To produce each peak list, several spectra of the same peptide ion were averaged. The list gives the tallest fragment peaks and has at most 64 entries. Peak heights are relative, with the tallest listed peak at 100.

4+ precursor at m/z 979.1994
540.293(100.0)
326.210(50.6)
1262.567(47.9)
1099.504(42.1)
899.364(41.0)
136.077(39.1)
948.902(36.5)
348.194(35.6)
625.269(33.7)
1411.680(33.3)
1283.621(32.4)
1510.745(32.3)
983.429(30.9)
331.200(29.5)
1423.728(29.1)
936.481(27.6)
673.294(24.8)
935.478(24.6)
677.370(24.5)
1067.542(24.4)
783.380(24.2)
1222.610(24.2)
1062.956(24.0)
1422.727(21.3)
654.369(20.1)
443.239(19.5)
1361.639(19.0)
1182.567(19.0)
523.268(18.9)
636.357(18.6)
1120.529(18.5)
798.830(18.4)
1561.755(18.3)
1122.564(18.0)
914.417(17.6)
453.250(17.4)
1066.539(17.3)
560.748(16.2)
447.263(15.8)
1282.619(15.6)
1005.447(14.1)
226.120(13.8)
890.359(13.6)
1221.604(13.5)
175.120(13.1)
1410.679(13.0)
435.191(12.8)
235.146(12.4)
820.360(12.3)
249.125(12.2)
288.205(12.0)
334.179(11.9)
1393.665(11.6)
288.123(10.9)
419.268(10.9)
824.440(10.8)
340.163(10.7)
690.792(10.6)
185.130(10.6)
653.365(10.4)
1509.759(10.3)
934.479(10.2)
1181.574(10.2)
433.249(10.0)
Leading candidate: TREGNDFYHEMTDSN[Deamidated]VIDKVSLVYGQMNEPPGNR
Reliability: high, 90%
Other candidates: none close
Mods: deamidation on N15
Formula: C166H253N47O59S2
Calculated monoisotopic mass: 3912.7683 Da
Protein match: ATP synthase subunit beta (atpD, P0ABB4)
Species: Escherichia coli
Identified fragments:
immonium Y 136.077
y1 175.120
internal-LVYG 433.249
y4 443.239
y5-NH3 523.268
y5 540.293
b9^2 560.748
b10^2 625.269
b6 673.294
b11^2 690.792
y7 783.380
b13^2 798.830
b7 820.360
y8 914.417
b8 983.429
y10 1099.504
y11 1262.567
y12 1361.639
y14 1561.755

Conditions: Species of origin: Escherichia coli. How were the ions fragmented? By HCD.